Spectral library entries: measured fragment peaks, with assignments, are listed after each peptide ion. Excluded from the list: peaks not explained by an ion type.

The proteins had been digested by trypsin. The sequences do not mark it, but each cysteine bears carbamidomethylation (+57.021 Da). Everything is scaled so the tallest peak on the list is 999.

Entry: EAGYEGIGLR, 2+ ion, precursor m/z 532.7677
258.106 32 b3
345.219 179 y3
403.153 58 b4-H2O
458.301 114 y4
515.323 773 y5
589.218 52 b6-H2O
626.359 203 y6-H2O
644.367 999 y6
807.434 78 y7
864.452 522 y8
935.491 81 y9
Probability: 99%

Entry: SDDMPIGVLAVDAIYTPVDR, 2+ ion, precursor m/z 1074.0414
318.087 145 b3
421.136 105 a4
449.126 149 b4
486.261 337 y4
546.185 318 b5
587.314 226 y5
659.267 183 b6
716.291 259 b7
716.409 78 y13++
750.371 504 y6
815.354 532 b8
863.462 186 y7
928.441 247 b9
934.493 80 y8
999.483 269 b10
1049.526 340 y9
1219.634 140 y11
1698.934 999 y16
1829.987 177 y17
Probability: 99%